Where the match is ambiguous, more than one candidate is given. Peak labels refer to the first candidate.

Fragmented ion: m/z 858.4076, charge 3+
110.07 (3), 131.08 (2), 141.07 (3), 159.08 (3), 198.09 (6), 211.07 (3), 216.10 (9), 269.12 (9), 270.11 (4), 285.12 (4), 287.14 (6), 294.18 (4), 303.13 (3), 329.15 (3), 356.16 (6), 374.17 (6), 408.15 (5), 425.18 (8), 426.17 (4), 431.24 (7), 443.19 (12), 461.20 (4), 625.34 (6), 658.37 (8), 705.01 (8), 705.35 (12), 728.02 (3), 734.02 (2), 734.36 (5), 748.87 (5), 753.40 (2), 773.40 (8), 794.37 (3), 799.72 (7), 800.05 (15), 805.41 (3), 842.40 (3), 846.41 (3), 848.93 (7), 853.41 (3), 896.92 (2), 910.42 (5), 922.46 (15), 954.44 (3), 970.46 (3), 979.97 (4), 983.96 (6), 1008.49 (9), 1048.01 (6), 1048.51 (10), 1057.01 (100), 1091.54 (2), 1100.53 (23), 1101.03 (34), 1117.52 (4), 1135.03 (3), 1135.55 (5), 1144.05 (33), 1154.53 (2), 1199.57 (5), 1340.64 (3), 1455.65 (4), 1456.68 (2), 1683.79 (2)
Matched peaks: 294.18 (y2 +FK); 431.24 (y3 +H); 658.37 (y5 +VQ); 773.40 (y6 +D); 1154.53 (y9 +HED); 705.35 (y11++ +VR); 748.87 (y12++ +S); 805.41 (y13++ +I); 848.93 (y14++ +S); 922.46 (y15++ +F); 979.97 (y16++ +D); 1008.49 (y17++ +G); 1057.01 (y18++ +P); 1100.53 (y19++ +S); 1144.05 (y20++ +S); 159.08 (b2 +AS); 287.14 (b3 +Q); 374.17 (b4 +S); 461.20 (b5 +S); 1048.01 (y18-H2O++); 1048.51 (y18-NH3++); 1135.03 (y20-H2O++); 1199.57 (y21-NH3++); 141.07 (b2-H2O); 269.12 (b3-H2O); 270.11 (b3-NH3); 356.16 (b4-H2O); 443.19 (b5-H2O); 131.08 (a2); 198.09 (SQ-H2O internal); 216.10 (SQ internal); 303.13 (SQS internal); 329.15 (SSPG internal); 110.07 (imm(H)); 1101.03 (y19++ iso1)
Best hit: ASQSSPGDFSISVRHEDDVQHFK
Confidence: 0.99
Calculated monoisotopic mass: 2572.1942 Da | Matched intensity: 75% | Protein match: GRB2-related adapter protein 2 (GRAP2, O75791) | Protein positions: 84-106 | Taxon: Homo sapiens | Residues the ladder does not order: A1-S2, V13-R14, H15-D17, V19-Q20, F22-K23

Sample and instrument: Species of origin: Homo sapiens. Digested with trypsin. Fragmentation mode: HCD.